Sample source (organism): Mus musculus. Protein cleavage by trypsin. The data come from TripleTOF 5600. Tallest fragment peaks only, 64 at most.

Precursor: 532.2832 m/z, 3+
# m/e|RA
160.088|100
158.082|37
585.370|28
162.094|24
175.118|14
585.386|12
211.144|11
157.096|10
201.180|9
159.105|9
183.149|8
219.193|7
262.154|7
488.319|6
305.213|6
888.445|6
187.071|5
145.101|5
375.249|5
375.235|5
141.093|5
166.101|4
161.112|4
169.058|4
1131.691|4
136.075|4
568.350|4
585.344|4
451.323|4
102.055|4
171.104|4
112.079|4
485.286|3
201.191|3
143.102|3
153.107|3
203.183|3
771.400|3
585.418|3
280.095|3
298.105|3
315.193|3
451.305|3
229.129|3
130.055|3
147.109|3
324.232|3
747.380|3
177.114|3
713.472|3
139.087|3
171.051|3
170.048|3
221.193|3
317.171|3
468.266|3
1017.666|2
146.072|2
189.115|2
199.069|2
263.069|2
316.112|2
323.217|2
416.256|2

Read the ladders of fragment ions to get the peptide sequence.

Neutral mass 1593.828 Da (precursor m/z 532.2832, 3+).

In the y series, reading runs from the C-terminus and begins at water plus a proton (19.018):
y1 175.118: +156.100 = R
y2 262.154: +87.036 = S
y3 375.235: +113.081 = L/I
y4 488.319: +113.084 = L/I
y5 585.370: +97.051 = P
y6 1017.666: +432.296 = K(+304.21)
Delta mass, final y ion to intact peptide (MH+): 577.17 = residues left unassigned

The b ladder begins at 1.007 (a proton) and is read from the N-terminus:
b? 187.071: +186.064 = tentatively W, or A + D, or E + G, order unknown
b? 316.112: +129.041 = E

Given the precursor mass, the b ion at 316.112 and the y ion at 1017.666 break bonds that are 262.06 apart: tentatively D + M(+15.99), or M + M, order unknown

Sequence with mass gaps: [186.064 Da]E[262.06 Da]K(+304.21)PLLSR. Mass does not tell L from I, so L stands for either.

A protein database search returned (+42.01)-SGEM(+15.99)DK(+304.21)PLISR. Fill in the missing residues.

(+42.01)-SG accounts for the 186.064 gap (calc. 186.064).
M(+15.99)D accounts for the 262.06 gap (calc. 262.062).
Whole peptide: calculated 1593.834 Da, measured 1593.828.

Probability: 0.99
Fragment annotation:
- y1, 175.12
- y2, 262.15
- y3, 375.24
- y4, 488.32
- y5, 585.37
- y6, 1017.67
- b2, 187.07
- b3, 316.11
- y5-NH3, 568.35
- b2-H2O, 169.06
- b3-H2O, 298.11
- a1, 102.06
- tag ion, 305.21